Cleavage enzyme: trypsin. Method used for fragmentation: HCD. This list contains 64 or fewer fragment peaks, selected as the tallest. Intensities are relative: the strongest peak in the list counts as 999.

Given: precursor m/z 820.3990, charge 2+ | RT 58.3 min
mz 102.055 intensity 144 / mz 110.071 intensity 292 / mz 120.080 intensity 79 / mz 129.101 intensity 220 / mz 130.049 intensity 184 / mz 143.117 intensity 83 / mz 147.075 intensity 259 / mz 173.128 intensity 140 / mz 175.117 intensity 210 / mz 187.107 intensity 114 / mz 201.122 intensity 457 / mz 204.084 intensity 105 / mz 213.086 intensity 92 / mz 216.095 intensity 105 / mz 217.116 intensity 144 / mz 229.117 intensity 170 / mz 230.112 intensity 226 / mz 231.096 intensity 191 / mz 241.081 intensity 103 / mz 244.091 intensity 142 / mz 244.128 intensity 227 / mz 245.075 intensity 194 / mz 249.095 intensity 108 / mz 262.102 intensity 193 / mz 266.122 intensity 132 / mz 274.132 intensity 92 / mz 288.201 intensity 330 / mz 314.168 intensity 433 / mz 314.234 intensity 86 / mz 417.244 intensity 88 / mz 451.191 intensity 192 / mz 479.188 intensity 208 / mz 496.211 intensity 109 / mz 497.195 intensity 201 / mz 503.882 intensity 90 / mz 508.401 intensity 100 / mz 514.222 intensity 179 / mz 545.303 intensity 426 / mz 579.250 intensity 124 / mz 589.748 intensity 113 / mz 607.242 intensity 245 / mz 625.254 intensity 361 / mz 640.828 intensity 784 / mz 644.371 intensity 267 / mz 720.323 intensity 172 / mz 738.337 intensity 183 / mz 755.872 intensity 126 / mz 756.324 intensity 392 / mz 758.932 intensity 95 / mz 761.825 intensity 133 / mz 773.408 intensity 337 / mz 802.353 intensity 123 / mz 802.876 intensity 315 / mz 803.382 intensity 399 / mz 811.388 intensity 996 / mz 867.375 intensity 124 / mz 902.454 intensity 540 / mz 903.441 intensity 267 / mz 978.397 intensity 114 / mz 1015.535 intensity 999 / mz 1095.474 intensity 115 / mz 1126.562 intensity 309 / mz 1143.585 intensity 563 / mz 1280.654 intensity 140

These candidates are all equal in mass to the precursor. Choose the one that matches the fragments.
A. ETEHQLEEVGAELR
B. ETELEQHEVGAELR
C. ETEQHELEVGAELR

The peptide is ETEHQLEEVGAELR (A). Matched b and y fragment ions: 18 for A, 12 for B and 14 for C.

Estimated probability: 0.99
Ion assignments:
* 175.117 = y1
* 288.201 = y2
* 417.244 = y3
* 545.303 = y5
* 644.371 = y6
* 773.408 = y7
* 902.454 = y8
* 1015.535 = y9
* 1143.585 = y10
* 1280.654 = y11
* 640.828 = y11 2+
* 755.872 = y13 2+
* 231.096 = b2
* 497.195 = b4
* 625.254 = b5
* 738.337 = b6
* 867.375 = b7
* 1095.474 = b9
* 1126.562 = y10-NH3
* 213.086 = b2-H2O
* 479.188 = b4-H2O
* 607.242 = b5-H2O
* 720.323 = b6-H2O
* 978.397 = b8-H2O
* 102.055 = a1
* 811.388 = parent-H2O 2+
* 201.122 = int. EV-CO
* 229.117 = int. EV
* 266.122 = int. HQ
* 314.168 = int. AEL
* 496.211 = int. TEHQ
* 110.071 = immonium H